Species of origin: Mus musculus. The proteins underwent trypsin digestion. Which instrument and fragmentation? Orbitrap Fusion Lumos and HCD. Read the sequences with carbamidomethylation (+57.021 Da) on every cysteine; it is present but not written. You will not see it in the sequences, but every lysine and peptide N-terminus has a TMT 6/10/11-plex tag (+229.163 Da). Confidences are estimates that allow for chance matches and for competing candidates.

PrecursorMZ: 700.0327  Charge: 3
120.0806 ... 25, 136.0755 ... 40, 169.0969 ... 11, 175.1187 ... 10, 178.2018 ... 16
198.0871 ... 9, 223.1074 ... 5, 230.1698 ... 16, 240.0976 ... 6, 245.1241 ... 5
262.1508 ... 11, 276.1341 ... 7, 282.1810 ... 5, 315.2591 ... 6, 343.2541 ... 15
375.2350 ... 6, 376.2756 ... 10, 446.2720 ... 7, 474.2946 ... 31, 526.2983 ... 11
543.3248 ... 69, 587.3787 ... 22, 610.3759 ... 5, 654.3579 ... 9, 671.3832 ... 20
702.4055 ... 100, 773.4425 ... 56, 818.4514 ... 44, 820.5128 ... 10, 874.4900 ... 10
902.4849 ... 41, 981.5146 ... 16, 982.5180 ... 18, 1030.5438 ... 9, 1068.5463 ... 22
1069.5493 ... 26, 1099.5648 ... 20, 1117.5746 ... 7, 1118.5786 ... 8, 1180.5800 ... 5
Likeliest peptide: LMIDAEQSYFQPAISR - confident, 99%
Modifications: only the fixed ones
Elemental formula: C91[13C]4H149N22[15N]O28S
Precursor mass error: -0.2 ppm
Protein: Proline dehydrogenase 1, mitochondrial (Prodh, Q9WU79)
Position in protein: 376-391
Taxon: Mus musculus
Marked peaks: 175.1187 = y1; 262.1508 = y2; 375.2350 = y3; 446.2720 = y4; 543.3248 = y5; 671.3832 = y6; 818.4514 = y7; 981.5146 = y8; 1068.5463 = y9; 343.2541 = b1; 474.2946 = b2; 587.3787 = b3; 702.4055 = b4; 773.4425 = b5; 902.4849 = b6; 1030.5438 = b7; 1117.5746 = b8; 245.1241 = y2-NH3; 526.2983 = y5-NH3; 654.3579 = y6-NH3; 1099.5648 = b8-H2O; 315.2591 = a1; 874.4900 = a6; 169.0969 = PA internal; 276.1341 = FQ internal; 282.1810 = PAI internal; 120.0806 = immonium F; 136.0755 = immonium Y; 230.1698 = intact tag; 982.5180 = y8 M+1; 1069.5493 = y9 M+1; 1118.5786 = b8 M+1